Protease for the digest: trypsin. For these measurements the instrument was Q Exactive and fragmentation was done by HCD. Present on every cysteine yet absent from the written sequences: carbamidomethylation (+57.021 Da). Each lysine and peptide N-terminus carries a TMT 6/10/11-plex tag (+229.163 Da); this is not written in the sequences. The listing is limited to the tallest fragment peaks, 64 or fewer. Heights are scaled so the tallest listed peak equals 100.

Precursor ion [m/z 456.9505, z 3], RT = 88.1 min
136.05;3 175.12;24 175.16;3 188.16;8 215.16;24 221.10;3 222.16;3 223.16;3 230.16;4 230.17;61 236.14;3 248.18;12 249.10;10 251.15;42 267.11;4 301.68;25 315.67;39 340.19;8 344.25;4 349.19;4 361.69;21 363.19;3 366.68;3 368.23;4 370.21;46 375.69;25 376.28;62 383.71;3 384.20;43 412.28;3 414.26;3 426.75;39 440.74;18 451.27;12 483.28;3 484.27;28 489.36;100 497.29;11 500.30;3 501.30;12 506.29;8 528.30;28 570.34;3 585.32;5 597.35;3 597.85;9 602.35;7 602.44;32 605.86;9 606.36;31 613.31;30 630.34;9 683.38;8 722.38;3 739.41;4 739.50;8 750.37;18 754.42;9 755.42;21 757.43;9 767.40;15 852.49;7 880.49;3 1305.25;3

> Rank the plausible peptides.
1) RDEHLLK 0.98

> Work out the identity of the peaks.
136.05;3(unassigned) 175.12;24(unassigned) 175.16;3(unassigned) 188.16;8(unassigned) 215.16;24(unassigned) 221.10;3(unassigned) 222.16;3(unassigned) 223.16;3(unassigned) 230.16;4(unassigned) 230.17;61(tag ion) 236.14;3(unassigned) 248.18;12(unassigned) 249.10;10(int EH-H2O) 251.15;42(b2(2+)) 267.11;4(int EH) 301.68;25(unassigned) 315.67;39(b3(2+)) 340.19;8(unassigned) 344.25;4(unassigned) 349.19;4(unassigned) 361.69;21(unassigned) 363.19;3(unassigned) 366.68;3(unassigned) 368.23;4(unassigned) 370.21;46(unassigned) 375.69;25(b4-NH3(2+)) 376.28;62(y1) 383.71;3(unassigned) 384.20;43(b4(2+)) 412.28;3(unassigned) 414.26;3(unassigned) 426.75;39(unassigned) 440.74;18(b5(2+)) 451.27;12(p-NH3(3+)) 483.28;3(unassigned) 484.27;28(b2-NH3) 489.36;100(y2) 497.29;11(b6(2+)) 500.30;3(unassigned) 501.30;12(b2) 506.29;8(unassigned) 528.30;28(unassigned) 570.34;3(unassigned) 585.32;5(unassigned) 597.35;3(unassigned) 597.85;9(unassigned) 602.35;7(a3) 602.44;32(y3) 605.86;9(unassigned) 606.36;31(unassigned) 613.31;30(b3-NH3) 630.34;9(b3) 683.38;8(unassigned) 722.38;3(unassigned) 739.41;4(a4) 739.50;8(y4) 750.37;18(b4-NH3) 754.42;9(unassigned) 755.42;21(unassigned) 757.43;9(unassigned) 767.40;15(b4) 852.49;7(a5) 880.49;3(b5) 1305.25;3(unassigned)

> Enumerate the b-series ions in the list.
b2, b3, b4, b5 and b6.

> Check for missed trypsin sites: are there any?
The enzyme failed to cut after R1, giving a count of 1.